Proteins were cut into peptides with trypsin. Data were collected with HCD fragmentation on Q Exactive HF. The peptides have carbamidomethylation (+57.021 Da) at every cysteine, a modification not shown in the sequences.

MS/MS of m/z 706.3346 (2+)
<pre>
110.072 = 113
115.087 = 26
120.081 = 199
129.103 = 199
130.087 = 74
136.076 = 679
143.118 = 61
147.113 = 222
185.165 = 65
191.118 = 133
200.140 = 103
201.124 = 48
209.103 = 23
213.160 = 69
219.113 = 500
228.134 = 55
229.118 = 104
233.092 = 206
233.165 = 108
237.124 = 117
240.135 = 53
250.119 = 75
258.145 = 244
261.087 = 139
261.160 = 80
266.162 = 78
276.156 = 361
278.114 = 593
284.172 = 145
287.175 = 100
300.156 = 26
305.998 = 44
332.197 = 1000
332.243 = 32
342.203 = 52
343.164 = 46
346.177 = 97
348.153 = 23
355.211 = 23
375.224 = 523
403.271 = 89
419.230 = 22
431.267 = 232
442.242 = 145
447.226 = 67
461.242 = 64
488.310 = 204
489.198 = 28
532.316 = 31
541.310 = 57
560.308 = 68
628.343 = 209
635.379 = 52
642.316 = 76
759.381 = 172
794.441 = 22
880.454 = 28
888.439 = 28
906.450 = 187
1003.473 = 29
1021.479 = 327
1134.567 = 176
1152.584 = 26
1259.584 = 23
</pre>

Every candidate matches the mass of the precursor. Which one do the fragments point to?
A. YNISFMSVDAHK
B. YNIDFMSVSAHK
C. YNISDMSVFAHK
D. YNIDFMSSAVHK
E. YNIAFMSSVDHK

B: YNIDFMSVSAHK.

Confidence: 0.99
Annotation: 110.072 = H immonium, 120.081 = F immonium, 129.103 = y1-H2O, 130.087 = y1-NH3, 136.076 = Y immonium, 147.113 = y1, 240.135 = internal VSA-H2O, 250.119 = a2, 258.145 = internal VSA, 261.087 = b2-NH3, 266.162 = y2-H2O, 278.114 = b2, 284.172 = y2, 343.164 = internal NID, 355.211 = y3, 442.242 = y4, 489.198 = b4-NH3, 541.310 = y5, 628.343 = y6, 759.381 = y7, 888.439 = y8-H2O, 906.450 = y8, 1003.473 = y9-H2O, 1021.479 = y9, 1134.567 = y10